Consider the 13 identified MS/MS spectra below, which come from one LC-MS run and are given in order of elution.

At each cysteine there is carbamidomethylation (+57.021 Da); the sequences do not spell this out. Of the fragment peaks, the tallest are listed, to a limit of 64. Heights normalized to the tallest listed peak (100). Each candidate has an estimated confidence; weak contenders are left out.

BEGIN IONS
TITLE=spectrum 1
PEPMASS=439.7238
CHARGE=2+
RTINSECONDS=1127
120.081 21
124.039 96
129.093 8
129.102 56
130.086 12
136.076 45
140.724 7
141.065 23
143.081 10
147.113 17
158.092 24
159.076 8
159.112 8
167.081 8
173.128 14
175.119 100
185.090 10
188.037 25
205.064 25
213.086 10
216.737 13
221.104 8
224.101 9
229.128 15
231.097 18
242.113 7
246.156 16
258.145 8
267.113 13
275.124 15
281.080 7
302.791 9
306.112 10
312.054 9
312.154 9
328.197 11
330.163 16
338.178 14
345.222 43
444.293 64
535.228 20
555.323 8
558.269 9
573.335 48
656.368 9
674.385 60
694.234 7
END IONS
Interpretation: GM[Oxidation]TEVVAR
Confidence: 0.99
Share of listed intensity explained: 52%; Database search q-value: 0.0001; Species: Proteus mirabilis
Marked peaks:
175.119	y1
444.293	y4
674.385	y6
573.335	y5
345.222	y3
205.064	b2
158.092	y1-NH3
141.065	b2-CH4SO
231.097	TE internal
330.163	TEV internal
246.156	y2
229.128	y2-NH3
328.197	y3-NH3
213.086	TE-H2O internal
306.112	b3
656.368	y6-H2O
312.154	TEV-H2O internal
555.323	y5-H2O
242.113	b3-CH4SO

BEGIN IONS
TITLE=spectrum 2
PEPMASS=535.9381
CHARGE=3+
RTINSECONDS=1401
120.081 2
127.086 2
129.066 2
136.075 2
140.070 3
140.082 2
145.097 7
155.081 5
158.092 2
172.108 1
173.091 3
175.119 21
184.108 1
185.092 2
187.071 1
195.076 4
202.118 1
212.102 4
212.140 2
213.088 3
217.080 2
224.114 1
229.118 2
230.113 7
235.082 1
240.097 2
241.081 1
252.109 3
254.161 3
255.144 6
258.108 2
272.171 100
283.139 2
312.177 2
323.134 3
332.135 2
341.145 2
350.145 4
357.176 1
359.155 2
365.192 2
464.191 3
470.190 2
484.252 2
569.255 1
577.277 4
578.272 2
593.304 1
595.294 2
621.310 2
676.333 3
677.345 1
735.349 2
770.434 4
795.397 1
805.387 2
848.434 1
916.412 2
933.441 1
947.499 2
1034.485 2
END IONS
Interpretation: ATQTQEVLNHPDPR
Confidence: 0.99
Share of listed intensity explained: 75%; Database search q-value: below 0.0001; Species: Proteus mirabilis
Marked peaks:
272.171	y2
175.119	y1
230.113	TQ internal
145.097	a2
255.144	y2-NH3
155.081	b2-H2O
212.102	TQ-H2O internal
350.145	HPD internal
254.161	y2-H2O
213.088	PD internal
252.109	NH internal
173.091	b2
258.108	QE internal
158.092	y1-NH3
359.155	TQE internal
229.118	EV internal
365.192	LNH internal
185.092	PD-CO internal
240.097	QE-H2O internal
735.349	y6
484.252	y4
341.145	TQE-H2O internal
283.139	b3-H2O
621.310	y5
947.499	y8
848.434	y7
224.114	NH-CO internal
202.118	TQ-CO internal
357.176	QEV internal

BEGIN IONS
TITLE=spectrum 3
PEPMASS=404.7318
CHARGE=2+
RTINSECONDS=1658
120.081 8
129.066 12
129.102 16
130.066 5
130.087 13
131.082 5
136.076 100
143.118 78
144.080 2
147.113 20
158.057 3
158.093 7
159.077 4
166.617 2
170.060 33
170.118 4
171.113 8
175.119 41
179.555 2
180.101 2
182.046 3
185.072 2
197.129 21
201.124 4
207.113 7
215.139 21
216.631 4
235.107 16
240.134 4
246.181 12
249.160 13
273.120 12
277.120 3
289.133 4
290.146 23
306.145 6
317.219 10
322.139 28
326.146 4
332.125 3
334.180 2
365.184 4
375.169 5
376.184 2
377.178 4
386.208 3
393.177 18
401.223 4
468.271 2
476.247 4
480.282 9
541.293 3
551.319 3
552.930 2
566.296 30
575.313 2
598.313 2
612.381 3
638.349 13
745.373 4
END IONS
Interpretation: GLSAYAVK
Confidence: 0.99
Share of listed intensity explained: 49%; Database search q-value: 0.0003; Species: Proteus mirabilis
Marked peaks:
136.076	Imm-Y
143.118	a2
322.139	SAY internal
147.113	y1
393.177	SAYA internal
129.102	y1-H2O
130.087	y1-NH3
638.349	y6
246.181	y2
317.219	y3
480.282	y4
171.113	b2
306.145	AYA internal
240.134	b3-H2O
551.319	y5

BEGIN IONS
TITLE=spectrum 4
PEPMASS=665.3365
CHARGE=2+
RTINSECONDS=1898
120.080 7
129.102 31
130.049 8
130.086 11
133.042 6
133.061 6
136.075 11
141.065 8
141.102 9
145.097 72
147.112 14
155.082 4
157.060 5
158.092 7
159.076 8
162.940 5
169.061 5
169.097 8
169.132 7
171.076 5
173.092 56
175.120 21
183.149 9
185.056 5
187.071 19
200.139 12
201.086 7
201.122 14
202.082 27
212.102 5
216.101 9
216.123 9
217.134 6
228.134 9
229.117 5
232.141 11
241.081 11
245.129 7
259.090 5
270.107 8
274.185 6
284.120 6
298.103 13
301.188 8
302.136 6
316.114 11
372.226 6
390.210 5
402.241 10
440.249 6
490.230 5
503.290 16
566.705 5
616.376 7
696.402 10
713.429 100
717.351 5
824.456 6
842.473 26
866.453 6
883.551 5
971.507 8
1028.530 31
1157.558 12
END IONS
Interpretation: TAEGEEPLTQVR
Confidence: 0.99
Share of listed intensity explained: 63%; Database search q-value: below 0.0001; Species: Proteus mirabilis
Marked peaks:
713.429	y6
145.097	a2
173.092	b2
1028.530	y9
842.473	y7
175.120	y1
187.071	EG internal
503.290	y4
298.103	EGE-H2O internal
1157.558	y10
200.139	QV-CO internal
241.081	EE-H2O internal
316.114	EGE internal
402.241	y3
696.402	y6-NH3
228.134	QV internal
971.507	y8
159.076	EG-CO internal
201.086	AE internal
158.092	y1-NH3
616.376	y5
274.185	y2
824.456	y7-H2O
440.249	PLTQ internal
284.120	b3-H2O
302.136	b3
169.061	EG-H2O internal
259.090	EE internal
155.082	b2-H2O

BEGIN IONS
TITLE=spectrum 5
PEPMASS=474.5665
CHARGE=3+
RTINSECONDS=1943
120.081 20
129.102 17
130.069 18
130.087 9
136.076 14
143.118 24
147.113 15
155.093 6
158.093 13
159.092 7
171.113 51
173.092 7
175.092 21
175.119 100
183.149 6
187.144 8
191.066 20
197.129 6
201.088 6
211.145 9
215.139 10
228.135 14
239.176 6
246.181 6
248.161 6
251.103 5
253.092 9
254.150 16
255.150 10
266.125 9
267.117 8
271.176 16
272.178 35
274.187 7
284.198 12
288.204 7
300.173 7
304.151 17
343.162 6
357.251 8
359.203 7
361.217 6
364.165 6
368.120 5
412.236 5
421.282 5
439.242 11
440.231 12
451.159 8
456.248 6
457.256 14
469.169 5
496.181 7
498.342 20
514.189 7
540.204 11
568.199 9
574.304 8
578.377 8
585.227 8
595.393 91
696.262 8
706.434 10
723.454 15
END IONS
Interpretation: MAEDDHQPPLIR
Confidence: 0.90
Share of listed intensity explained: 35%; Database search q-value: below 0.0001; Species: Proteus mirabilis
Marked peaks:
175.119	y1
595.393	y5
175.092	a2
498.342	y4
271.176	y2-NH3
723.454	y6
158.093	y1-NH3
706.434	y6-NH3
288.204	y2
496.181	DDHQ internal
421.282	PPLI internal
368.120	DDH internal

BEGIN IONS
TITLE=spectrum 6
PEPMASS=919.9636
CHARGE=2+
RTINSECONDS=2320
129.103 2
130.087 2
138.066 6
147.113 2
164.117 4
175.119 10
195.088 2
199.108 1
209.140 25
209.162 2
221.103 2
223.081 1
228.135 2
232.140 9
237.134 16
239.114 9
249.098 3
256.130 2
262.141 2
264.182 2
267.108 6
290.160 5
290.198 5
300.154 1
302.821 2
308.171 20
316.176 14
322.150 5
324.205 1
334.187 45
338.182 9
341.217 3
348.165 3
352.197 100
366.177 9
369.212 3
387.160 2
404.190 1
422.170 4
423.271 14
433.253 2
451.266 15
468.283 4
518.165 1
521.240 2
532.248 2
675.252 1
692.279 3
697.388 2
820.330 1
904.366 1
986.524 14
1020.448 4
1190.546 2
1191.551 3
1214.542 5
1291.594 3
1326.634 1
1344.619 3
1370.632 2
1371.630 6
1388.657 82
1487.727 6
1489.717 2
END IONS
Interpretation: ITHVPTGLVTQCQNDR
Confidence: 0.99
Share of listed intensity explained: 71%; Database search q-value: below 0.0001; Species: Proteus mirabilis
Marked peaks:
352.197	b3
1388.657	y12
334.187	b3-H2O
209.140	HV-CO internal
237.134	HV internal
451.266	b4
423.271	a4
175.119	y1
239.114	TH internal
338.182	THV internal
1487.727	y13
1371.630	y12-NH3
468.283	PTGLV internal
1020.448	y8
692.279	y5
369.212	PTGL internal
1291.594	y11
1190.546	y10
221.103	TH-H2O internal
433.253	b4-H2O
387.160	y3-NH3
532.248	y4
256.130	PTG internal
518.165	CQND internal
404.190	y3
820.330	y6
904.366	y7-NH3
324.205	a3
199.108	PT internal
675.252	y5-NH3

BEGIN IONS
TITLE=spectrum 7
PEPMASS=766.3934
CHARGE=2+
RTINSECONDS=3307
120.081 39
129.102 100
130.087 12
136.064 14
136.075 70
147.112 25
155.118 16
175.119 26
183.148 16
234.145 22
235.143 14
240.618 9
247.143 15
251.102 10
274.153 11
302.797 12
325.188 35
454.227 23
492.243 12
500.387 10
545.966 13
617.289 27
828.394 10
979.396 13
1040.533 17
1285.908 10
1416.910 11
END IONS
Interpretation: KYEAPLNVYGYSK
Confidence: 0.90
Share of listed intensity explained: 60%; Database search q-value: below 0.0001; Species: Proteus mirabilis
Marked peaks:
129.102	y1-H2O
136.075	Imm-Y
325.188	PLN internal
617.289	y5
147.112	y1
454.227	y4
234.145	y2
1040.533	y9
492.243	b4
130.087	y1-NH3
274.153	b2-H2O

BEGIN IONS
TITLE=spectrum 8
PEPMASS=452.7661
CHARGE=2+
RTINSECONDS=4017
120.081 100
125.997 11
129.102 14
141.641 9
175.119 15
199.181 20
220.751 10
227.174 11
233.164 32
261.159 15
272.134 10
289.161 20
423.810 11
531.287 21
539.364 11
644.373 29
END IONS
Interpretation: LFILENR
Confidence: 0.99
Share of listed intensity explained: 81%; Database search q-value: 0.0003; Species: Proteus mirabilis
Marked peaks:
120.081	Imm-F
233.164	a2
644.373	y5
531.287	y4
289.161	y2
199.181	IL-CO internal
261.159	b2
175.119	y1
227.174	IL internal
272.134	y2-NH3

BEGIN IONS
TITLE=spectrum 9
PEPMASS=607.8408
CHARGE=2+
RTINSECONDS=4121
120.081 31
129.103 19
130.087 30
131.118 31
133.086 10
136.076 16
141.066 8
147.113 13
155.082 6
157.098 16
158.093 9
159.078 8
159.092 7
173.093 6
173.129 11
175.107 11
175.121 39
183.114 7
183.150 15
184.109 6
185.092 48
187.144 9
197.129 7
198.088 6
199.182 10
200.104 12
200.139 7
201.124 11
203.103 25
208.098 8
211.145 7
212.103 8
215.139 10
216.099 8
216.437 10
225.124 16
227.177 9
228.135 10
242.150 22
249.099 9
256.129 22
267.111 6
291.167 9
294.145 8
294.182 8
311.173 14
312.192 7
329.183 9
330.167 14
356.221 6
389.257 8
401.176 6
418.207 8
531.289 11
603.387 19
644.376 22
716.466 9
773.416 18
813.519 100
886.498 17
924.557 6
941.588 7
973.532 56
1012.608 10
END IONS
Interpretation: LQSLEIINER
Confidence: 0.99
Share of listed intensity explained: 28%; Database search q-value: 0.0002; Species: Proteus mirabilis
Marked peaks:
973.532	y8
175.121	y1
644.376	y5
242.150	b2
773.416	y6
886.498	y7
225.124	b2-NH3
311.173	b3-H2O
330.167	SLE internal
531.289	y4
158.093	y1-NH3
329.183	b3
418.207	y3
356.221	LEI internal
401.176	y3-NH3

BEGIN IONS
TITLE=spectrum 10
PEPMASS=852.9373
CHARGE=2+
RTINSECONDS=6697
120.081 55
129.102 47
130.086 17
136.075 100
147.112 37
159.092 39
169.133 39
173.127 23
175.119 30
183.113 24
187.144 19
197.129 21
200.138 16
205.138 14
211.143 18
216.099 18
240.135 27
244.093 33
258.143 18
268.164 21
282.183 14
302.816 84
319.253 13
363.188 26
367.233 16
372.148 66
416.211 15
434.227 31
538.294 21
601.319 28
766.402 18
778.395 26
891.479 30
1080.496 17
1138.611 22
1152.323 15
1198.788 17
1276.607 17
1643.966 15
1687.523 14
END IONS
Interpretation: NEQVTELLSGSLASEK
Confidence: 0.90
Share of listed intensity explained: 32%; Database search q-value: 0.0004; Species: Proteus mirabilis
Marked peaks:
372.148	b3
129.102	y1-H2O
147.112	y1
244.093	b2
434.227	y4
891.479	y9
363.188	y3
778.395	y8
216.099	a2
258.143	y2-H2O
130.086	y1-NH3
416.211	y4-H2O

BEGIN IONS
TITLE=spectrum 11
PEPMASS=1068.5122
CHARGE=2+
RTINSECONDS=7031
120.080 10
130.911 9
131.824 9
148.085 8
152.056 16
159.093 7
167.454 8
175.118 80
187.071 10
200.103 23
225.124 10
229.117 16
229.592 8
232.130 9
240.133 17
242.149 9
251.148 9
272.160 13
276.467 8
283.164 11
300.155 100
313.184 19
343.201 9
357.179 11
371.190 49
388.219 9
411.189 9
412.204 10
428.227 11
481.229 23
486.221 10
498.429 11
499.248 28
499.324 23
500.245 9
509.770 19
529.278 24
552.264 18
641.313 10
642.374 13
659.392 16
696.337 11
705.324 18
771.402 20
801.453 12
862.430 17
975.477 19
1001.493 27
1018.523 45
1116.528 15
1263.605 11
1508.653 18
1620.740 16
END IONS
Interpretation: ADLAQLDEFDTEELTNRR
Confidence: 0.90
Share of listed intensity explained: 58%; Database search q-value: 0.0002; Species: Proteus mirabilis
Marked peaks:
300.155	b3
175.118	y1
371.190	b4
1018.523	y8
499.248	b5
1001.493	y8-NH3
529.278	y4-NH3
200.103	AQ internal
771.402	y6-NH3
313.184	LAQ internal
975.477	y16(2+)
229.117	DL internal
1620.740	y13-NH3
659.392	y5
1116.528	y9-NH3
272.160	a3
486.221	QLDE internal
187.071	b2
120.080	Imm-F
242.149	QL internal

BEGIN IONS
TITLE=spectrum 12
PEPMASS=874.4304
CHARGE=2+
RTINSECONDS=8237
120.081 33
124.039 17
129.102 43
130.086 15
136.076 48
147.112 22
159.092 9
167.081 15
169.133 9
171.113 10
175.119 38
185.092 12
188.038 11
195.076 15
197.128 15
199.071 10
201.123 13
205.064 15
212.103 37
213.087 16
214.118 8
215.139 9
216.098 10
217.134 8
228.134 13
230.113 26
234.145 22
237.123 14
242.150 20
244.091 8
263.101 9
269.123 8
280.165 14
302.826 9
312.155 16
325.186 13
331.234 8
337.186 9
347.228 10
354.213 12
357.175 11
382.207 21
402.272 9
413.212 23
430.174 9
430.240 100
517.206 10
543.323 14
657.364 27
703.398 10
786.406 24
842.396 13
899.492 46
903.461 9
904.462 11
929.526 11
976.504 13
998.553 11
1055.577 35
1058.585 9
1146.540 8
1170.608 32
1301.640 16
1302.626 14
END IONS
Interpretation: TQQGDELSWQDLISK
Confidence: 0.90
Share of listed intensity explained: 20%; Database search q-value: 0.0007; Species: Proteus mirabilis
Marked peaks:
129.102	y1-H2O
212.103	b2-H2O
230.113	b2
234.145	y2
147.112	y1
213.087	b2-NH3
130.086	y1-NH3
976.504	y8
703.398	y6
347.228	y3
159.092	Imm-W
Probable co-eluting peptide: AGLGM[Oxidation]MDGVLENIPSAR [z=2] - y1 175.119, b3 242.150, y4 430.240, y5 543.323, y6 657.364, y7 786.406, y8 899.492, y10 1055.577, y11 1170.608, y12 1301.640

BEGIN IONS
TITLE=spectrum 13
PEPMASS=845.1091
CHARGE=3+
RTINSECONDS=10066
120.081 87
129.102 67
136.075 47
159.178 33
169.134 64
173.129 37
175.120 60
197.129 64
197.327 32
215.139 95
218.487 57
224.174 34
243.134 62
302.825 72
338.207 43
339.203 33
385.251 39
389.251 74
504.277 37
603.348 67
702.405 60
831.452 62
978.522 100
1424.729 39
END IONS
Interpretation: ELLGVSGSQLQENSLFEVVDTLR
Confidence: 0.90
Share of listed intensity explained: 58%; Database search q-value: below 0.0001; Species: Proteus mirabilis
Marked peaks:
978.522	y8
215.139	a2
120.081	Imm-F
389.251	y3
603.348	y5
831.452	y7
243.134	b2
175.120	y1
702.405	y6
338.207	b3-H2O
1424.729	b14-H2O
504.277	y4

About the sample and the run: Organisms in this study: Candida albicans and Proteus mirabilis HI4320. Conditions of this sample: strain: HI4320; medium: KBM cell culture medium; treatment: none (unconditioned medium); time: 5 h. The proteins underwent trypsin digestion. Recorded on Q Exactive HF.